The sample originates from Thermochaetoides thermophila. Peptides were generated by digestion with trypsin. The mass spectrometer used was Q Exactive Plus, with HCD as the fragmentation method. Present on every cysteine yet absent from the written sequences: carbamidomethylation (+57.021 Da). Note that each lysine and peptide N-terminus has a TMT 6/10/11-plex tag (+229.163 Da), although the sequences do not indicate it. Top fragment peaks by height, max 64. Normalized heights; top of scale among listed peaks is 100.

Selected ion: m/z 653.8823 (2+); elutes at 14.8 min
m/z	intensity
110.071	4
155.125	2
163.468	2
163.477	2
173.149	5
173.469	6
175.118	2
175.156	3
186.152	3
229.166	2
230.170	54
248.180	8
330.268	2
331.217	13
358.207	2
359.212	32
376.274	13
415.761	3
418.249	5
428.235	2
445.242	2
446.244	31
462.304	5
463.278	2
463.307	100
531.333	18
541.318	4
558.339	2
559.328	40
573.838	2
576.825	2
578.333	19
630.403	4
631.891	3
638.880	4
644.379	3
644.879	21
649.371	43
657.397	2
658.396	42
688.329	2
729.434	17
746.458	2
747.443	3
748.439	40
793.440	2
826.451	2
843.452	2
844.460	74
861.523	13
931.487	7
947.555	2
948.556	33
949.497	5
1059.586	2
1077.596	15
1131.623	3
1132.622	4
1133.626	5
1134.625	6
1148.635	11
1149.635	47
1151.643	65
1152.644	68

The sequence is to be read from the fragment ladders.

The uncharged mass of the precursor at m/z 653.8823 (2+) is 1305.750 Da.

y series (read from the C-terminus; start 19.018, water plus a proton):
y1 376.274: +357.256 = K(+229.16)
y2 463.307: +87.033 = S
y3 578.333: +115.026 = D
y4 649.371: +71.038 = A
y5 748.439: +99.068 = V
y6 861.523: +113.084 = L/I
y7 948.556: +87.033 = S
From the last y ion up to MH+: 358.20 = E with the terminal +229.16

b series from the N-terminal end, starting value H+ (1.007):
b1 359.212: +358.205 = E with the terminal +229.16
b2 446.244: +87.032 = S
b3 559.328: +113.084 = L/I
b4 658.396: +99.068 = V
b5 729.434: +71.038 = A
b6 844.460: +115.026 = D
b7 931.487: +87.027 = S
Subtract the last b ion from the whole peptide (MH+, less water): 357.26 = K(+229.16)

The matched sequence, ESIVADSK, has a theoretical mass of 1305.755 Da. These steps cannot tell L from I.

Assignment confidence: very high
Ions assigned:
cleaved tag	230.170
a1	331.217
b1	359.212
y1	376.274
a2	418.249
b2-18	428.235
b2	446.244
y2	463.307
a3	531.333
b3-18	541.318
b3	559.328
y3	578.333
a4	630.403
parent-18(2+)	644.879
y4	649.371
b4	658.396
b5	729.434
y5	748.439
b6-18	826.451
b6	844.460
y6	861.523
b7	931.487
y7	948.556